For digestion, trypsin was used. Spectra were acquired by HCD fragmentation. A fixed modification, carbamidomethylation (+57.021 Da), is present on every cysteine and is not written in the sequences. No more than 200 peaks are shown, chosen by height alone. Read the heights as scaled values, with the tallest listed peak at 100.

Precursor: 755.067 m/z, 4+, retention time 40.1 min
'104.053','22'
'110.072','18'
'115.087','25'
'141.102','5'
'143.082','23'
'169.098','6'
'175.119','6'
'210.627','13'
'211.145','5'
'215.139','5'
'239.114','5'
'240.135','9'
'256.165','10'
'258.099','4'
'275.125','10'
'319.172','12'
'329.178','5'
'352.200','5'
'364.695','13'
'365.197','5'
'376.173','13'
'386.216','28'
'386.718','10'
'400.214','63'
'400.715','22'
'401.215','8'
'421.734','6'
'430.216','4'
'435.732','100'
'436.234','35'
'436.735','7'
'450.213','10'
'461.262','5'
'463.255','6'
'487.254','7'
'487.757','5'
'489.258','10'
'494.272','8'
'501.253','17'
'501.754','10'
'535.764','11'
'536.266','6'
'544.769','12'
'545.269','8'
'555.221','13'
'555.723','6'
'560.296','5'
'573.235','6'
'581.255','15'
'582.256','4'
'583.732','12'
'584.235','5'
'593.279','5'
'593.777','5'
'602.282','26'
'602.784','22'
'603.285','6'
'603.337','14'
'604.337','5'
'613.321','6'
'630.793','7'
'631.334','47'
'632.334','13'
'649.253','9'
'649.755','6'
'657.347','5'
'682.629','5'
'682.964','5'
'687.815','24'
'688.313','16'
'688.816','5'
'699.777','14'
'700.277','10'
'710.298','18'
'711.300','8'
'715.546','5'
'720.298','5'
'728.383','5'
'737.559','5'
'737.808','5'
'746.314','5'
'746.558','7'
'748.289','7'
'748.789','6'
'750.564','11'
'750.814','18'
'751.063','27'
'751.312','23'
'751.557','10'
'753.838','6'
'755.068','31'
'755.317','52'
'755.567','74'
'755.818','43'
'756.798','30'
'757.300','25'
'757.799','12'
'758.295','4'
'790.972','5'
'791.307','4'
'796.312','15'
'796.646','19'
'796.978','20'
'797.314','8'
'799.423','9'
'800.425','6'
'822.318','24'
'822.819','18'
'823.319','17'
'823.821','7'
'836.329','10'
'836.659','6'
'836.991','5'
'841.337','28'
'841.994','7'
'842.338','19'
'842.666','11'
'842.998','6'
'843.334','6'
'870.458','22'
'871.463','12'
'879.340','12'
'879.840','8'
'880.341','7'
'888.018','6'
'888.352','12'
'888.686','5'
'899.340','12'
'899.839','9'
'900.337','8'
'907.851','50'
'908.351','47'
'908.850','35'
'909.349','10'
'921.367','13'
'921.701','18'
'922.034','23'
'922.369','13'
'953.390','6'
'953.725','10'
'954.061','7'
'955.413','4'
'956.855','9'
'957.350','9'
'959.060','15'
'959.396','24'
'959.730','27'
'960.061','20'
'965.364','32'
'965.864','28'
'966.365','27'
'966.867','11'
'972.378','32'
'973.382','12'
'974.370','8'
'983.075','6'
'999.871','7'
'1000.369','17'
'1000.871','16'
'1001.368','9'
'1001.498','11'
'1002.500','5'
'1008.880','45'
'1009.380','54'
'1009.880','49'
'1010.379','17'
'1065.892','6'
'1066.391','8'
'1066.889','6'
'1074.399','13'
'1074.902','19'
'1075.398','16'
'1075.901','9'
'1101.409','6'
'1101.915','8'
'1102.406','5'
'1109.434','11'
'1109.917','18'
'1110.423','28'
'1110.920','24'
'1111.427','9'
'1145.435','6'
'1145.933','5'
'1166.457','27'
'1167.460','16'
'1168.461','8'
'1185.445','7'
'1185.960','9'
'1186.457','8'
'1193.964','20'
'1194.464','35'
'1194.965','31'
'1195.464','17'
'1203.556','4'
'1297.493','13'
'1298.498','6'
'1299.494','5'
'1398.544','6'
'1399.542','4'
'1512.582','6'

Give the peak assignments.
y1 +R at 175.119, y3 +GS at 319.172, y4 +M at 450.213, y5 +M at 581.255, y6 +E at 710.298, y7 +M at 841.337, y8 +M at 972.378, y9 +H at 1109.434, y9(2+) at 555.221, y10 +G at 1166.457, y10(2+) at 583.732, y11 +M at 1297.493, y11(2+) at 649.253, y12 +T at 1398.544, y12(2+) at 699.777, y13 +N at 1512.582, y13(2+) at 756.798, y14(2+) +M at 822.318, y15(2+) +N at 879.340, y16(2+) +G at 907.851, y17(2+) +N[Deamidated] at 965.364, y18(2+) +S at 1008.880, y19(2+) +M at 1074.399, y20(2+) +A at 1109.917, y21(2+) +A at 1145.435, y22(2+) +P at 1193.964, y22(3+) at 796.312, y23(3+) +H at 841.994, y25(3+) +TH at 921.367, y26(3+) +L at 959.060, b2 +AA at 143.082, b3 +L at 256.165, b5 +TH at 494.272, b6 +H at 631.334, b7 +P at 728.383, b7(2+) at 364.695, b8 +A at 799.423, b8(2+) at 400.214, b9 +A at 870.458, b9(2+) at 435.732, b10 +M at 1001.498, b10(2+) at 501.253, b11(2+) +S at 544.769, b12 +N[Deamidated] at 1203.556, b12(2+) at 602.282, b13(2+) +G at 630.793, b14(2+) +N at 687.815, b20(3+) at 682.629, y13-NH3(2+) at 748.289, y16-NH3(2+) at 899.340, y17-NH3(2+) at 956.855, y18-H2O(2+) at 999.871, y18-NH3(2+) at 1000.369, y19-NH3(2+) at 1065.892, y20-NH3(2+) at 1101.409, y22-NH3(2+) at 1185.445, b6-H2O at 613.321, b11-H2O(2+) at 535.764, b12-H2O(2+) at 593.279, a2 at 115.087, a6 at 603.337, precursor-H2O(4+) at 750.564, precursor-NH3(4+) at 750.814, precursor(4+) at 755.068, int(PA-CO) at 141.102, int(PA) at 169.098, int(LT) at 215.139, int(TH) at 239.114, int(PAA) at 240.135, int(HH) at 275.125, int(LTH) at 352.200, int(THH) at 376.173, int(LTHH) at 489.258, int(PAAMSN[Deamidated]) at 573.235, Imm-M at 104.053, Imm-H at 110.072, b7(2+) iso1 at 365.197, b8(2+) iso1 at 400.715, b8(2+) iso2 at 401.215, b9(2+) iso1 at 436.234, b9(2+) iso2 at 436.735, b10(2+) iso1 at 501.754, b11-H2O(2+) iso1 at 536.266, b11(2+) iso1 at 545.269, y9(2+) iso1 at 555.723, y5 iso1 at 582.256, y10(2+) iso1 at 584.235, b12-H2O(2+) iso1 at 593.777, b12(2+) iso1 at 602.784, b12(2+) iso2 at 603.285, a6 iso1 at 604.337, b6 iso1 at 632.334, y11(2+) iso1 at 649.755, b20(3+) iso1 at 682.964, b14(2+) iso1 at 688.313, b14(2+) iso2 at 688.816, y12(2+) iso1 at 700.277, y6 iso1 at 711.300, y13-NH3(2+) iso1 at 748.789, precursor-NH3(4+) iso1 at 751.063, precursor-NH3(4+) iso2 at 751.312, precursor-NH3(4+) iso3 at 751.557, precursor(4+) iso1 at 755.317, precursor(4+) iso2 at 755.567, precursor(4+) iso3 at 755.818, y13(2+) iso1 at 757.300, y13(2+) iso2 at 757.799, y13(2+) iso3 at 758.295, y22(3+) iso1 at 796.646, y22(3+) iso2 at 796.978, y22(3+) iso3 at 797.314, b8 iso1 at 800.425, y14(2+) iso1 at 822.819, y14(2+) iso2 at 823.319, y14(2+) iso3 at 823.821, y7 iso1 at 842.338, y7 iso2 at 843.334, b9 iso1 at 871.463, y15(2+) iso1 at 879.840, y15(2+) iso2 at 880.341, y16-NH3(2+) iso1 at 899.839, y16-NH3(2+) iso2 at 900.337, y16(2+) iso1 at 908.351, y16(2+) iso2 at 908.850, y16(2+) iso3 at 909.349, y25(3+) iso1 at 921.701, y25(3+) iso2 at 922.034, y25(3+) iso3 at 922.369, y17-NH3(2+) iso1 at 957.350, y26(3+) iso1 at 959.396, y26(3+) iso2 at 959.730, y26(3+) iso3 at 960.061, y17(2+) iso1 at 965.864, y17(2+) iso2 at 966.365, y17(2+) iso3 at 966.867, y8 iso1 at 973.382, y18-NH3(2+) iso1 at 1000.871, y18-NH3(2+) iso2 at 1001.368, b10 iso1 at 1002.500, y18(2+) iso1 at 1009.380, y18(2+) iso2 at 1009.880, y18(2+) iso3 at 1010.379, y19-NH3(2+) iso1 at 1066.391, y19-NH3(2+) iso2 at 1066.889, y19(2+) iso1 at 1074.902, y19(2+) iso2 at 1075.398, y19(2+) iso3 at 1075.901, y20-NH3(2+) iso1 at 1101.915, y20(2+) iso1 at 1110.423, y20(2+) iso2 at 1110.920, y20(2+) iso3 at 1111.427, y21(2+) iso1 at 1145.933, y10 iso1 at 1167.460, y10 iso2 at 1168.461, y22(2+) iso1 at 1194.464, y22(2+) iso2 at 1194.965, y22(2+) iso3 at 1195.464, y11 iso1 at 1298.498, y11 iso2 at 1299.494, y12 iso1 at 1399.542

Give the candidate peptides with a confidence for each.
AALTHHPAAMSN[Deamidated]GNMNTMGHMMEMMGSR
Conf.: 99%

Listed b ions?
b2, b3, b5, b6, b7, b8, b9, b10, b11, b12, b13, b14 and b20.

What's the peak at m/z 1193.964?
mz=1193.964; ion=y22(2+); description=the last 22 residues (PAAMSNGNMNTMGHMMEMMGSR), charge 2+

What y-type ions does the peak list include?
y1, y3, y4, y5, y6, y7, y8, y9, y10, y11, y12, y13, y14, y15, y16, y17, y18, y19, y20, y21, y22, y23, y25 and y26.

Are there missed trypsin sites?
None were missed.